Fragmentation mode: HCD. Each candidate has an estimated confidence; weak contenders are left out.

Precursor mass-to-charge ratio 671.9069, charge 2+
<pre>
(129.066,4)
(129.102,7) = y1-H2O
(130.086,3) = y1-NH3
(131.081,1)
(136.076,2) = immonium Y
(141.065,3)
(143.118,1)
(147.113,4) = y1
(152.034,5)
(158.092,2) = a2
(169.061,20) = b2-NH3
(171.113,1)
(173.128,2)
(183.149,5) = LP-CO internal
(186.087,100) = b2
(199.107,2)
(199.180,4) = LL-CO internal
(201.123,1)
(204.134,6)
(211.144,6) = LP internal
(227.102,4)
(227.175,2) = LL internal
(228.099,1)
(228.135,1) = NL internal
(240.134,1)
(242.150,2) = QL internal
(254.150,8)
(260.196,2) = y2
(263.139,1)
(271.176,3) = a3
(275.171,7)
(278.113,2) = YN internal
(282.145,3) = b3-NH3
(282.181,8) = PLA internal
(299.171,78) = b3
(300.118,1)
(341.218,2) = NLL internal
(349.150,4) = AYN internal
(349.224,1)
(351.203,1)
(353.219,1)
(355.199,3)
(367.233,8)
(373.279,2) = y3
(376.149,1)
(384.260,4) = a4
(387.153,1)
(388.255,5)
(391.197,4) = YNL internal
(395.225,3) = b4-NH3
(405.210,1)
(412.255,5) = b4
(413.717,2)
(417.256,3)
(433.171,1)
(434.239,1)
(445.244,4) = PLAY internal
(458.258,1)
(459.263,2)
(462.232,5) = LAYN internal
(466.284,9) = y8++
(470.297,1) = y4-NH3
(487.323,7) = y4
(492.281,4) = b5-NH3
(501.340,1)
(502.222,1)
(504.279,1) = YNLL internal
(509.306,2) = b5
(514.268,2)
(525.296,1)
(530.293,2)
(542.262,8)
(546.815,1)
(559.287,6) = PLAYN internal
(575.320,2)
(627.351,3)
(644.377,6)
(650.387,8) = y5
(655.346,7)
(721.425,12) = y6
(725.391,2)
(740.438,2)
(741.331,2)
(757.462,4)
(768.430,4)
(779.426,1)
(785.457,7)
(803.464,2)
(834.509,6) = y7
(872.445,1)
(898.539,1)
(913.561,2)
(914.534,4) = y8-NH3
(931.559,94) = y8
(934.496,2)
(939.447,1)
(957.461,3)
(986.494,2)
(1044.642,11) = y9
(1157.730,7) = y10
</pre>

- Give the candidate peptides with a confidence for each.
  GQLLPLAYNLLK (99%)